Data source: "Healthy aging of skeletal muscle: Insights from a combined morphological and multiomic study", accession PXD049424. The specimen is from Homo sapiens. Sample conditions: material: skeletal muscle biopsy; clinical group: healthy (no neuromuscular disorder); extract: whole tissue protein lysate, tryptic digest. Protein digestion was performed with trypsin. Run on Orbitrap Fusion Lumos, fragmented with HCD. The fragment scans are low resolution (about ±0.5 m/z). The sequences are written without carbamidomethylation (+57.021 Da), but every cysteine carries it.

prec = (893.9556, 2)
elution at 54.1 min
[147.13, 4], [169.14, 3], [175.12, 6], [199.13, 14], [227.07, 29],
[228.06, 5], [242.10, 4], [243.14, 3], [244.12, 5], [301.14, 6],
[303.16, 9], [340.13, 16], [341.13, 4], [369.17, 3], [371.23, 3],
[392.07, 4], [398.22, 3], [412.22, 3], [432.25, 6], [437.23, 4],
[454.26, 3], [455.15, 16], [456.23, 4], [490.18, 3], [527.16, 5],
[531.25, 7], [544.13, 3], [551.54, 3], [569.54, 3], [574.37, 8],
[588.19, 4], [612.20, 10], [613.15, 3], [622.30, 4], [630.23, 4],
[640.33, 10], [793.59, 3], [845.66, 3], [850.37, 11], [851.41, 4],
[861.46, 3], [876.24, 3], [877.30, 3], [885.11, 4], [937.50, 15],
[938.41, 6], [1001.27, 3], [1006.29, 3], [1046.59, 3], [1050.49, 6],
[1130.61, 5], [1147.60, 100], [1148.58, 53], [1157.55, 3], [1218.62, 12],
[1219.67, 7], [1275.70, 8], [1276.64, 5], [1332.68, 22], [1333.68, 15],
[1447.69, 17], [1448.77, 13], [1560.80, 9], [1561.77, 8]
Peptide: PELDGGAPLSGYVVEQR (99%)
PTMs: none
Formula: C78H123N21O27
Calculated monoisotopic mass: 1785.8897 Da
Precursor error: +3.9 ppm
Bond coverage: 13 of 16
From protein: Titin (TTN, Q8WZ42)
Position in protein: 30783-30799
Measured neutral mass: 1785.897 Da
Termini: one end was not made by the enzyme
Ions assigned:
1147.60  y10+
1148.58  y10+ 13C
227.07  b2+
1332.68  y13+
1447.69  y14+
340.13  b3+
455.15  b4+
937.50  y8+
1333.68  y13+ 13C
199.13  a2+
1448.77  y14+ 13C
1218.62  y11+
850.37  b9+ or y7+
640.33  b7+
612.20  a7+
1560.80  y15+
303.16  y2+
1561.77  y15+ 13C
1275.70  y12+
574.37  y10++
531.25  y4+
1219.67  y11+ 13C
1050.49  y9+
432.25  y3+
938.41  y8+ 13C
175.12  y1+
1130.61  y10-NH3+
1276.64  y12+ 13C
456.23  b4+ 13C
885.11  prec-H2O++
630.23  y5+
622.30  b7-H2O+
437.23  b4-H2O+
1157.55  b12+